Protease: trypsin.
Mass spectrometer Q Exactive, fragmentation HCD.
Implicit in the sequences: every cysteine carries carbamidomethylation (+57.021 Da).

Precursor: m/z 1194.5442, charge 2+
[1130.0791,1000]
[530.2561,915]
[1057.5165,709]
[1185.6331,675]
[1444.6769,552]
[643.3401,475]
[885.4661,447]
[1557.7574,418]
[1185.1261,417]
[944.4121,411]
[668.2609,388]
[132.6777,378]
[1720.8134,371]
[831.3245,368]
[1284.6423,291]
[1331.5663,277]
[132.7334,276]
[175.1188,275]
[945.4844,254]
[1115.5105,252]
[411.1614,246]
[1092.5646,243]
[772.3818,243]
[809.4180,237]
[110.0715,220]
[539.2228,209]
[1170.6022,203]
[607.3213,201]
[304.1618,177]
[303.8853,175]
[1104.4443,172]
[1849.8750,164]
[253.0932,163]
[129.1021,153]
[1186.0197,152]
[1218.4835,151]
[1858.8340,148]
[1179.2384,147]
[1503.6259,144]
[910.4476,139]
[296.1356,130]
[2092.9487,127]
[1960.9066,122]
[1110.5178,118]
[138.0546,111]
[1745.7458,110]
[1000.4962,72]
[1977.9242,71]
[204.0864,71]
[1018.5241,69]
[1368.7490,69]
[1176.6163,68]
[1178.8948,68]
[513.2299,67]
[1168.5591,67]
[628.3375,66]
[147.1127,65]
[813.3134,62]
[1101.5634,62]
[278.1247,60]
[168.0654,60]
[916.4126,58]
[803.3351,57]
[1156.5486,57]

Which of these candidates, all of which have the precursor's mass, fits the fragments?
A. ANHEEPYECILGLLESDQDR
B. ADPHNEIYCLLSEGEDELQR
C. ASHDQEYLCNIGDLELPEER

Option C: ASHDQEYLCNIGDLELPEER. Count of matched b and y ions: 1 for A, 1 for B and 29 for C.

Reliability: 99%
Fragment assignments:
110.0715	immonium H
175.1188	y1
253.0932	int(HD)
278.1247	b3-H2O
296.1356	b3
304.1618	y2
411.1614	b4
513.2299	y4-NH3
530.2561	y4
539.2228	b5
643.3401	y5
668.2609	b6
772.3818	y6
803.3351	a7
813.3134	b7-H2O
831.3245	b7
885.4661	y7
916.4126	a8
944.4121	b8
1000.4962	y8
1057.5165	y9
1104.4443	b9
1115.5105	y18++
1170.6022	y10
1186.0197	prec-NH3++
1218.4835	b10
1284.6423	y11
1331.5663	b11
1444.6769	y12
1503.6259	b13
1557.7574	y13
1720.8134	y14
1745.7458	b15
1849.8750	y15
1858.8340	b16
1960.9066	y16-NH3
1977.9242	y16
2092.9487	y17